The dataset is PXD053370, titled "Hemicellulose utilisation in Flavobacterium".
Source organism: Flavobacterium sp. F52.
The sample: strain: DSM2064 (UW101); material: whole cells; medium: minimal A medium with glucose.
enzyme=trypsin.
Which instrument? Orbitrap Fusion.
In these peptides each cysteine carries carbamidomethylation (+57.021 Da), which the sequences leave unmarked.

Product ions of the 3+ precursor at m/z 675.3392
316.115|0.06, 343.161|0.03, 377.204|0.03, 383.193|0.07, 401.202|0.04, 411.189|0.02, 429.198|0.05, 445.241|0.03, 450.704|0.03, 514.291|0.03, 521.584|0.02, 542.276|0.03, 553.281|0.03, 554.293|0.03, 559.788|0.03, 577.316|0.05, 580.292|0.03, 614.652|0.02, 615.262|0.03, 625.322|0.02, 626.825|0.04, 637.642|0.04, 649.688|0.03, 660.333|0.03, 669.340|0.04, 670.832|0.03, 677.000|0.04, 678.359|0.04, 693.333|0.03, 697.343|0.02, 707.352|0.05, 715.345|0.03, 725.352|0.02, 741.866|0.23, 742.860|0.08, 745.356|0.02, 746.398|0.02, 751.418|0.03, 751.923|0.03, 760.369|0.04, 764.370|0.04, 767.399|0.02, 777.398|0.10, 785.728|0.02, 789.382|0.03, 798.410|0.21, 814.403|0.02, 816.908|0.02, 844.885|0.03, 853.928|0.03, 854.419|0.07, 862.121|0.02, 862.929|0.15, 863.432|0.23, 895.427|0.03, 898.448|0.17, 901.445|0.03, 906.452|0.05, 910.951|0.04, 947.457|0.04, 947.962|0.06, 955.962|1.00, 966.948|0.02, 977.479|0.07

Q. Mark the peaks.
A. {"int N(deam)AE": 316.12, "y3": 377.20, "a4": 401.20, "b4-H2O": 411.19, "b4": 429.20, "b5": 542.28, "y10²⁺": 553.28, "b10²⁺": 559.79, "y5": 577.32, "y11²⁺": 626.83, "y17³⁺": 637.64, "p-H2O³⁺": 669.34, "b13-H2O²⁺": 715.35, "y13²⁺": 741.87, "y7-NH3": 760.37, "y7": 777.40, "y14²⁺": 798.41, "y15-H2O²⁺": 853.93, "y15-NH3²⁺": 854.42, "y15²⁺": 862.93, "y15²⁺ 13C": 863.43, "y16²⁺": 898.45, "y8": 906.45, "y17-NH3²⁺": 947.46, "y17-NH3²⁺ 13C": 947.96, "y17²⁺": 955.96, "y9": 977.48}

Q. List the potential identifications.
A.
1. IN(deam)AEIETFKAEAESLTEK (0.99)